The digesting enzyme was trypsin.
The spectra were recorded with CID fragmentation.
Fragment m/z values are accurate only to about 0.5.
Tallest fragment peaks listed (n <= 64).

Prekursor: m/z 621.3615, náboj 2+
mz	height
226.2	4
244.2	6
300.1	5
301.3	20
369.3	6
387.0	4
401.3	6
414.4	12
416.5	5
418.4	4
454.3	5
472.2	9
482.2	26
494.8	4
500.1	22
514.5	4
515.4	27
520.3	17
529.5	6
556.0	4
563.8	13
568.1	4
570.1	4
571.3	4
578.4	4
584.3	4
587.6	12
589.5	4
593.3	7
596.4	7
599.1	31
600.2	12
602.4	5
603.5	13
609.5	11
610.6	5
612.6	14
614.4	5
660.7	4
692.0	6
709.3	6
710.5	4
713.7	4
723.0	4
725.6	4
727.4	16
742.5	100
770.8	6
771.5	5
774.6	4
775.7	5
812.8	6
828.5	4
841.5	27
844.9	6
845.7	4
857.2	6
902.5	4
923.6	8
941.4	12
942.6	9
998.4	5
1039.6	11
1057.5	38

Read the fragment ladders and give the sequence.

In neutral form, the 2+ precursor at m/z 621.3615 has a mass of 1240.708 Da.

Starting from water plus a proton (19.018), the y series reads from the C-terminus:
y2 244.2: +225.2 = maybe K/Q + P; order not shown
y3 301.3: +57.1 = G
y4 414.4: +113.1 = L/I
y5 515.4: +101.0 = T
y6 614.4: +99.0 = V
y7 742.5: +128.1 = K/Q
y8 841.5: +99.0 = V
y9 942.6: +101.1 = T
y10 1057.5: +114.9 = D
Remainder from the last y ion to MH+: 184.2 = maybe A + L/I, or P + S; order not shown

The b ladder begins at 1.007 (a proton) and is read from the N-terminus:
b ion 300.1: +299.1 = maybe L/I + W; order not shown
b ion 401.3: +101.2 = T
b ion 727.4: +326.1 = perhaps Y + Y
b ion 828.5: +101.1 = T

Result: (184.2 Da)DTV(K/Q)VTLG(225.2 Da), incomplete where a mass is shown. Mass does not tell L from I, so L stands for either.

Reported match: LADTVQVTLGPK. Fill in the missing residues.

LA accounts for the 184.2 gap (calc. 184.121).
PK accounts for the 225.2 gap (calc. 225.148).
Calculated mass 1240.703 Da; observed 1240.708 Da.

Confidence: very high
Peak labels:
* 226.2 = y2-H2O
* 244.2 = y2
* 300.1 = b3
* 301.3 = y3
* 401.3 = b4
* 414.4 = y4
* 472.2 = y9++ or a5
* 482.2 = b5-H2O
* 515.4 = y5
* 520.3 = y10-H2O++
* 596.4 = y6-H2O
* 612.6 = parent-H2O++
* 614.4 = y6
* 727.4 = b7
* 742.5 = y7
* 828.5 = b8
* 841.5 = y8
* 923.6 = b9-H2O
* 942.6 = y9
* 1039.6 = y10-H2O
* 1057.5 = y10